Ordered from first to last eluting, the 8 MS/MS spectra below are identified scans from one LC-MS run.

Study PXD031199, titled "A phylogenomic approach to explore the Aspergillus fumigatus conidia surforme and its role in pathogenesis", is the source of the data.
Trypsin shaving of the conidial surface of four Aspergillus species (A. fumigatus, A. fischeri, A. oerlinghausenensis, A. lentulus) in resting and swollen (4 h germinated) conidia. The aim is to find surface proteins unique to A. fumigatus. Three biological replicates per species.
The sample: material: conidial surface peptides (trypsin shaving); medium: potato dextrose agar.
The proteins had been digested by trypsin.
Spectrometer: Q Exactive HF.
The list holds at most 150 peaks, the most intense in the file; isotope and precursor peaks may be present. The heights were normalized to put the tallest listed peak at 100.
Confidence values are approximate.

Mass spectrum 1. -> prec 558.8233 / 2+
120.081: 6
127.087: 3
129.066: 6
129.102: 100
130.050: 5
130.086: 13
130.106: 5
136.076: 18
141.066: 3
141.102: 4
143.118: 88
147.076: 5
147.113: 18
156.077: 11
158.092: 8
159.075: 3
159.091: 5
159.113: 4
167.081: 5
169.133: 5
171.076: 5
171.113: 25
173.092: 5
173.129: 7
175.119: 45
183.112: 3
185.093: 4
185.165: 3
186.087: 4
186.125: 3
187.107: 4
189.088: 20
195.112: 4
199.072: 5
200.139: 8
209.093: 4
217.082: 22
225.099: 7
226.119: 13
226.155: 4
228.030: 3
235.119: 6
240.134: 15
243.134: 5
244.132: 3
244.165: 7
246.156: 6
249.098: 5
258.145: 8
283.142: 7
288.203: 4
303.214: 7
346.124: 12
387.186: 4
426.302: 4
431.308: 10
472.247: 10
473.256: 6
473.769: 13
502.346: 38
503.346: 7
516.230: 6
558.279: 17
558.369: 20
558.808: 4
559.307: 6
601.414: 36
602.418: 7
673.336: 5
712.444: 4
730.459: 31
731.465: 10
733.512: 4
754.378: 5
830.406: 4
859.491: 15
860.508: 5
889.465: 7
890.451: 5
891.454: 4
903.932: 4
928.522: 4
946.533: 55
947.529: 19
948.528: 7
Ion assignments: 175.119 [y1], 303.214 [y2], 431.308 [y3], 502.346 [y4], 601.414 [y5], 730.459 [y6], 946.533 [y8], 473.769 [y8++], 171.113 [b2], 258.145 [b3], 387.186 [b4], 516.230 [b5], 158.092 [y1-NH3], 712.444 [y6-H2O], 928.522 [y8-H2O], 240.134 [b3-H2O], 143.118 [a2], 189.088 [int SE-CO], 199.072 [int SE-H2O], 200.139 [int AK], 217.082 [int SE], 346.124 [int SEE], 503.346 [y4 iso1], 602.418 [y5 iso1], 731.465 [y6 iso1], 947.529 [y8 iso1], 948.528 [y8 iso2]
Best candidate: GISEEVAKKR [almost certain, 99%]

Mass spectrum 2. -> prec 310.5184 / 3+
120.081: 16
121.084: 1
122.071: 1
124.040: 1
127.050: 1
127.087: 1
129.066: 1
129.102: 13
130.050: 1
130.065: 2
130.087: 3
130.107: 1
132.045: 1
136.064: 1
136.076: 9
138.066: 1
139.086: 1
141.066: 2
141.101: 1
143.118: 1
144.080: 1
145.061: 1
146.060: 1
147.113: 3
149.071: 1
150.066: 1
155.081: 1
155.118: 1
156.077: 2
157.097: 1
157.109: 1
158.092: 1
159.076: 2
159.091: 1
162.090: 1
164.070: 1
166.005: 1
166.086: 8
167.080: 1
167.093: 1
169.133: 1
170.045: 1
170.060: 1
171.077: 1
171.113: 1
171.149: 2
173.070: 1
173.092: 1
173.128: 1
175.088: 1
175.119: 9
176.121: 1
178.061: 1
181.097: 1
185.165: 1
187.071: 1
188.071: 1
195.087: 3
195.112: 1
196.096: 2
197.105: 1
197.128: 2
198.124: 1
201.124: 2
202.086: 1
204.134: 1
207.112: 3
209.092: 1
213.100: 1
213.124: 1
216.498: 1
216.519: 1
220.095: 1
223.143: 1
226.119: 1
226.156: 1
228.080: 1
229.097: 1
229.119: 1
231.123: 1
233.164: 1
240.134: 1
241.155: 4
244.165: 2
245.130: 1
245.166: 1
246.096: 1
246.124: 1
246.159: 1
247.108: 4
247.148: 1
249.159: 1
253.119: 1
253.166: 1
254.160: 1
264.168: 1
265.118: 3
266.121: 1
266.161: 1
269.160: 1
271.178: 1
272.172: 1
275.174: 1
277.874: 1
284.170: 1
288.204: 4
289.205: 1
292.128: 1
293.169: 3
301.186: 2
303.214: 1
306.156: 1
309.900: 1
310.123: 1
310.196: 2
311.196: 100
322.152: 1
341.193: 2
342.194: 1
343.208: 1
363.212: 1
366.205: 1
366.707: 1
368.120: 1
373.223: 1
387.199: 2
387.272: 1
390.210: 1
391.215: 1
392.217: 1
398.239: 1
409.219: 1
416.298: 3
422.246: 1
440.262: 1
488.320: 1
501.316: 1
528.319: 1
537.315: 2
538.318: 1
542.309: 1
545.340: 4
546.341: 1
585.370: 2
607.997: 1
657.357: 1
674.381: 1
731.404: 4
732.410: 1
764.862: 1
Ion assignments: 175.119 [y1], 288.204 [y2], 416.298 [y3], 545.340 [y4], 674.381 [y5], 731.404 [y6], 366.205 [y6++], 157.109 [y1-H2O], 158.092 [y1-NH3], 271.178 [y2-NH3], 528.319 [y4-NH3], 264.168 [y4-H2O++], 657.357 [y5-NH3], 171.149 [a2], 176.121 [y1 iso1], 289.205 [y2 iso1], 366.707 [y6++ iso1], 546.341 [y4 iso1], 732.410 [y6 iso1]
Best candidate: VVGEEKLR [almost certain, 99%]

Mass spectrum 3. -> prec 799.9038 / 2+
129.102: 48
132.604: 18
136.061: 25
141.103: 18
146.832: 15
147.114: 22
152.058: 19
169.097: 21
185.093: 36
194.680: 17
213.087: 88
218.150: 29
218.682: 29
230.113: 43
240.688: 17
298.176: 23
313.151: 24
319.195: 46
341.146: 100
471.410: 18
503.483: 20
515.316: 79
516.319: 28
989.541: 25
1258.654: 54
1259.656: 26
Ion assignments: 147.114 [y1], 218.150 [y2], 319.195 [y3], 515.316 [y5], 989.541 [y10], 1258.654 [y13], 213.087 [b2], 341.146 [b3], 129.102 [y1-H2O], 185.093 [a2], 313.151 [a3], 141.103 [int PA-CO], 169.097 [int PA], 298.176 [int TPV], 516.319 [y5 iso1], 1259.656 [y13 iso1]
Best candidate: PDQPATNGTTTPVTAK [highly likely, 90%]

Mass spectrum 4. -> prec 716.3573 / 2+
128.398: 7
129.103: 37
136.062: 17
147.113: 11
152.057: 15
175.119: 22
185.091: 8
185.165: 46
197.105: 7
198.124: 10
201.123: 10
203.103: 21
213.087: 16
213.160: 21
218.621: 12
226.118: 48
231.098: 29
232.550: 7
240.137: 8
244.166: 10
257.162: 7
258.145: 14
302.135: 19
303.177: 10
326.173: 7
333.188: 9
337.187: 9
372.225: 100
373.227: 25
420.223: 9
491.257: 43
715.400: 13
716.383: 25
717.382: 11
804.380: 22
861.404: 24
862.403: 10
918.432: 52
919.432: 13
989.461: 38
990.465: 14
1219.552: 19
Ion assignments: 175.119 [y1], 333.188 [y3], 420.223 [y4], 491.257 [y5], 804.380 [y8], 861.404 [y9], 918.432 [y10], 989.461 [y11], 1219.552 [y13], 213.160 [b2], 185.165 [a2], 201.123 [int VT], 203.103 [int TE-CO], 213.087 [int TE-H2O], 231.098 [int TE], 302.135 [int TEA], 862.403 [y9 iso1], 919.432 [y10 iso1], 990.465 [y11 iso1]
Best candidate: IVTEAGGPTDASASR [almost certain, 99%]

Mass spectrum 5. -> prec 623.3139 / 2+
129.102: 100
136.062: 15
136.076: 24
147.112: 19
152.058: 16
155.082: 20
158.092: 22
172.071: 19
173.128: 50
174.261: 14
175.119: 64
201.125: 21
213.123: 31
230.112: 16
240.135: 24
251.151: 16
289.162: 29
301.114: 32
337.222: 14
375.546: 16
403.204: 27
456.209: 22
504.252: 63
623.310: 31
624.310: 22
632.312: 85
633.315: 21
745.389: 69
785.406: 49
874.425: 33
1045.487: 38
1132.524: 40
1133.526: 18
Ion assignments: 175.119 [y1], 289.162 [y3], 403.204 [y4], 504.252 [y5], 632.312 [y6], 745.389 [y7], 874.425 [y8], 1045.487 [y10], 1132.524 [y11], 201.125 [b2], 158.092 [y1-NH3], 240.135 [b3-H2O], 173.128 [a2], 623.310 [precursor++], 172.071 [int GN], 230.112 [int QT], 301.114 [int GNE], 633.315 [y6 iso1], 1133.526 [y11 iso1]
Best candidate: LSGNELQTNGGR [almost certain, 99%]

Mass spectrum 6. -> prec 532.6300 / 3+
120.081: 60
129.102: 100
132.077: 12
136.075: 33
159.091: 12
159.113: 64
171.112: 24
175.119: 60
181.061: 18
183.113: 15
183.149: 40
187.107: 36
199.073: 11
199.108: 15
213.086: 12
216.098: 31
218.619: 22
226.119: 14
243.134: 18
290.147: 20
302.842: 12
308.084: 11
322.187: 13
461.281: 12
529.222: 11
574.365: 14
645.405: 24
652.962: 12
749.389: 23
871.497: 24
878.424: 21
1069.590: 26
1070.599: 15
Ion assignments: 175.119 [y1], 461.281 [y4], 574.365 [y5], 645.405 [y6], 871.497 [y8], 1069.590 [y10], 216.098 [b2], 199.073 [b2-NH3], 1070.599 [y10 iso1]
Best candidate: SQTPIPTPEAIASKR [almost certain, 99%]

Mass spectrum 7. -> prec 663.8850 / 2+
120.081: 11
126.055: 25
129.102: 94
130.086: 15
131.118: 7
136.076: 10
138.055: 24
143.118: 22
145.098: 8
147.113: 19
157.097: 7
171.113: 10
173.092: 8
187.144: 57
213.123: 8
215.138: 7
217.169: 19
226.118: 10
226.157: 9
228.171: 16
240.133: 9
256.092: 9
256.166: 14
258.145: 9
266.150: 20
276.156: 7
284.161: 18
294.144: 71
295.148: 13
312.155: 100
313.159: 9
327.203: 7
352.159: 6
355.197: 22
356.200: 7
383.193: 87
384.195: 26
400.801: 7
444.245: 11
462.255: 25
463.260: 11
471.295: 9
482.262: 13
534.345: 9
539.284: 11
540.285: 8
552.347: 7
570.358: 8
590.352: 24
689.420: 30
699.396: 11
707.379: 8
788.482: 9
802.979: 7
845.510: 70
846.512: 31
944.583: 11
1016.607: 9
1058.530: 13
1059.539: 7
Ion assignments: 147.113 [y1], 276.156 [y2], 462.255 [y4], 590.352 [y5], 689.420 [y6], 788.482 [y7], 845.510 [y8], 944.583 [y9], 312.155 [b3], 383.193 [b4], 482.262 [b5], 539.284 [b6], 129.102 [y1-H2O], 130.086 [y1-NH3], 258.145 [y2-H2O], 444.245 [y4-H2O], 294.144 [b3-H2O], 284.161 [a3], 355.197 [a4], 143.118 [int VA-CO], 157.097 [int VG], 171.113 [int VA], 228.171 [int VK], 256.166 [int VGV], 327.203 [int VAVG], 295.148 [b3-H2O iso1], 313.159 [b3 iso1], 356.200 [a4 iso1], 384.195 [b4 iso1], 463.260 [y4 iso1], 846.512 [y8 iso1]
Best candidate: (-17.03)-QTVAVGVVKSVEK [almost certain, 99%]

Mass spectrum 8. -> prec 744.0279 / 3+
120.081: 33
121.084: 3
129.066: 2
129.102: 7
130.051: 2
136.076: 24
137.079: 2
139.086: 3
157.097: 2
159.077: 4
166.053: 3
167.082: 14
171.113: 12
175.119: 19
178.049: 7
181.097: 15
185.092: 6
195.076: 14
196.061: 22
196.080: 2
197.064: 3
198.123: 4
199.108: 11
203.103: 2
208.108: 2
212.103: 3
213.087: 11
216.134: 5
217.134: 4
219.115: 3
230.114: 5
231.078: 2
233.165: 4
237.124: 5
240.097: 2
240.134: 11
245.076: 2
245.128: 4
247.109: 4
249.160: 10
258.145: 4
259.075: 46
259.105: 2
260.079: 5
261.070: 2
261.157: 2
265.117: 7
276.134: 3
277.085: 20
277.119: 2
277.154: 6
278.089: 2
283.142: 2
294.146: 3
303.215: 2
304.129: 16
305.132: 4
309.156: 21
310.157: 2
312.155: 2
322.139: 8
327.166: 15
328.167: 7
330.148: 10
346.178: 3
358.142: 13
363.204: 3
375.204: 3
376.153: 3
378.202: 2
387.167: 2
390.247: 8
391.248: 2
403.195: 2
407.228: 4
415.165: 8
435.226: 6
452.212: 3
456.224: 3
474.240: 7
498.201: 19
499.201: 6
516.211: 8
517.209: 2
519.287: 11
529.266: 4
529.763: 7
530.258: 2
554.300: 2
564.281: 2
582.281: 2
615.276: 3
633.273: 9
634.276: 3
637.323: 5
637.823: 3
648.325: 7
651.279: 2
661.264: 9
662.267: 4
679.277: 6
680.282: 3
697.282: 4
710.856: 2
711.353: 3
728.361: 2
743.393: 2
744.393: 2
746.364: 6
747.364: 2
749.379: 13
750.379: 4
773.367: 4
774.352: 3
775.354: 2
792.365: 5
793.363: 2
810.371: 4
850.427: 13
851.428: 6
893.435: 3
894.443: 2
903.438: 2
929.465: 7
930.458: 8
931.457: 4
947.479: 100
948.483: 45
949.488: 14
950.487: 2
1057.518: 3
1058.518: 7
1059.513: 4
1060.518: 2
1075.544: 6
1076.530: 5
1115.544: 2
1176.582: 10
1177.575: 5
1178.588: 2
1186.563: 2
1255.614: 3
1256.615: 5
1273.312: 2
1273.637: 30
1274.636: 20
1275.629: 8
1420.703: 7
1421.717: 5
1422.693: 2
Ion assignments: 175.119 [y1], 303.215 [y2], 390.247 [y3], 519.287 [y4], 648.325 [y5], 749.379 [y6], 850.427 [y7], 947.479 [y8], 474.240 [y8++], 1075.544 [y9], 1176.582 [y10], 1273.637 [y11], 637.323 [y11++], 1420.703 [y12], 710.856 [y12++], 277.085 [b2], 376.153 [b3], 697.282 [b6], 810.371 [b7], 929.465 [y8-H2O], 930.458 [y8-NH3], 1057.518 [y9-H2O], 1058.518 [y9-NH3], 529.266 [y9-H2O++], 529.763 [y9-NH3++], 1255.614 [y11-H2O], 1256.615 [y11-NH3], 213.087 [b2-CH4SO], 259.075 [b2-H2O], 312.155 [b3-CH4SO], 358.142 [b3-H2O], 415.165 [b4-H2O], 516.211 [b5-H2O], 679.277 [b6-H2O], 792.365 [b7-H2O], 893.435 [b8-CH4SO], 1115.544 [precursor++], 129.102 [int VG-CO], 157.097 [int VG], 159.077 [int GT], 171.113 [int PT-CO], 181.097 [int PT-H2O], 185.092 [int TT-H2O], 198.123 [int SK-H2O], 199.108 [int PT], 203.103 [int TT], 212.103 [int TQ-H2O], 216.134 [int SK], 217.134 [int FP-CO], 219.115 [int M(+15.99)V-CO], 230.114 [int TQ], 233.165 [int IF-CO], 237.124 [int TY-CO], 240.134 [int VGT-H2O], 245.128 [int FP], 247.109 [int M(+15.99)V], 249.160 [int YI-CO], 258.145 [int VGT], 261.157 [int IF], 265.117 [int TY], 277.154 [int YI], 304.129 [int GTY-H2O], 309.156 [int PTQ-H2O], 322.139 [int GTY], 327.166 [int PTQ], 328.167 [int FPT-H2O], 346.178 [int FPT], 378.202 [int TYI], 435.226 [int GTYI], 120.081 [immonium F], 136.076 [immonium Y], 121.084 [immonium F iso1], 137.079 [immonium Y iso1], 260.079 [b2-H2O iso1], 278.089 [b2 iso1], 305.132 [int GTY-H2O iso1], 310.157 [int PTQ-H2O iso1], 391.248 [y3 iso1], 517.209 [b5-H2O iso1], 637.823 [y11++ iso1], 680.282 [b6-H2O iso1], 711.353 [y12++ iso1], 750.379 [y6 iso1], 793.363 [b7-H2O iso1], 851.428 [y7 iso1], 894.443 [b8-CH4SO iso1], 931.457 [y8-NH3 iso1], 948.483 [y8 iso1], 949.488 [y8 iso2], 950.487 [y8 iso3], 1059.513 [y9-NH3 iso1], 1060.518 [y9-NH3 iso2], 1177.575 [y10 iso1], 1178.588 [y10 iso2], 1274.636 [y11 iso1], 1275.629 [y11 iso2], 1421.717 [y12 iso1]
Best candidate: EM(+15.99)VGTYIFPTQPTTEESKR [almost certain, 99%]